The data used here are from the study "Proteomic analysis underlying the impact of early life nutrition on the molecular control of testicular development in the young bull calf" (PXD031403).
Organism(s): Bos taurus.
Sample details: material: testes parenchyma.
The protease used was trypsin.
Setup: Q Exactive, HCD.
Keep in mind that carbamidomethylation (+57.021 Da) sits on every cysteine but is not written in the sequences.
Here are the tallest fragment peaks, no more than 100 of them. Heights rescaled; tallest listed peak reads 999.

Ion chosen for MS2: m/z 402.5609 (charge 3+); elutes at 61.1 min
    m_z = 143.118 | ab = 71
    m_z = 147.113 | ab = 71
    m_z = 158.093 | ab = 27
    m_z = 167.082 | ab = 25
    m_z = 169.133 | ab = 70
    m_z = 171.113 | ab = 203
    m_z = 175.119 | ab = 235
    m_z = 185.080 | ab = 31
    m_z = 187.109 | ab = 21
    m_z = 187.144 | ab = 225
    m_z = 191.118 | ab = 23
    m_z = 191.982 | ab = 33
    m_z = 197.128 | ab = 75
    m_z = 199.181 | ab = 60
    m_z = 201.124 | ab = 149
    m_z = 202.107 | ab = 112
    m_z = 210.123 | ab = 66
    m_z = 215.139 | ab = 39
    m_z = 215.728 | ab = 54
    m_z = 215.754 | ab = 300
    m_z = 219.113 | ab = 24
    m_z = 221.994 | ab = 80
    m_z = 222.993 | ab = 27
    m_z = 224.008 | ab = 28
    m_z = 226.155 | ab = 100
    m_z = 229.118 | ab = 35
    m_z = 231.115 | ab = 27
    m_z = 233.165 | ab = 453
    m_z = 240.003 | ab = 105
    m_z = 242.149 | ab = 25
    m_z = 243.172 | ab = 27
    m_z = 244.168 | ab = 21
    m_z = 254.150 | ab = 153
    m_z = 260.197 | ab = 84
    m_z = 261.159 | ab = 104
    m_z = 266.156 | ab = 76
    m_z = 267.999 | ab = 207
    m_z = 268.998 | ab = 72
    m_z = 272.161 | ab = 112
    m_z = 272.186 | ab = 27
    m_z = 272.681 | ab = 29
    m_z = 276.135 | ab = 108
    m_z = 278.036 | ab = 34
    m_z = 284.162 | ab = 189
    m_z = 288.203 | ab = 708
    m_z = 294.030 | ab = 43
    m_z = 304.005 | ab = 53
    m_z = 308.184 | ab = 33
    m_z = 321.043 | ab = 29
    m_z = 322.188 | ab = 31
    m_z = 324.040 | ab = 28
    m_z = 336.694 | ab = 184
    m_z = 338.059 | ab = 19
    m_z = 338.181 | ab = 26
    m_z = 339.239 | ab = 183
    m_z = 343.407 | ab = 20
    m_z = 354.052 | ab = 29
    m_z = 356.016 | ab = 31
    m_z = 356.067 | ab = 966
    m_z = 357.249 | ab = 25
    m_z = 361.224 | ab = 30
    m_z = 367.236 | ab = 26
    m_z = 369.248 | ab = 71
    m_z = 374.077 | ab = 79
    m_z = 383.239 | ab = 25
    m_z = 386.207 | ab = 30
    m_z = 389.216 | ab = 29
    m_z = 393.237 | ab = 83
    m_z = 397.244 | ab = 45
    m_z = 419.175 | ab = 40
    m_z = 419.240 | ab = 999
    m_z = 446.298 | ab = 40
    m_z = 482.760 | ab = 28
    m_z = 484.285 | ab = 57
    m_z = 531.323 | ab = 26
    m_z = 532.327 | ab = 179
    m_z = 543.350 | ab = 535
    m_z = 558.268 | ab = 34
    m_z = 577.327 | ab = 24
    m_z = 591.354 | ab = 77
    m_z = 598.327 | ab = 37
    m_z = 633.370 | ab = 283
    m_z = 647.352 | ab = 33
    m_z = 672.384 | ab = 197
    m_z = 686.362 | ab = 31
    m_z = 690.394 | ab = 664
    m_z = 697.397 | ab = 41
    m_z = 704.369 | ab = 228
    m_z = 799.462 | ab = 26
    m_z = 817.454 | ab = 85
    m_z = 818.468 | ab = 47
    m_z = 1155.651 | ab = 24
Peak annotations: y1 +K 147.113 | y3 +VH 383.239 | y4 +T 484.285 | y5 +Y 647.352 | y6 +G 704.369 | y7 +L 817.454 | y8++ +F 482.760 | b2 +IG 171.113 | b3 +A 242.149 | b4 +F 389.216 | y6-H2O 686.362 | a2 143.118 | a4 361.224
First choice: IGAFLGYTVHK
Posterior probability: 0.90
PTMs: none; Elemental formula: C58H88N14O14; Mass error: +0.4 ppm; Bonds covered: 8 of 10; Protein match: Interferon alpha-inducible protein 6 (IFI6, Q6IED8); Protein's organism: Bos taurus
Probable second peptide in the scan: LGTLPFR/2 at m/z 402.24, with y1 175.119 | b3 272.161 | y2 322.188 | y3 419.240 | y5 633.370 | y6 690.394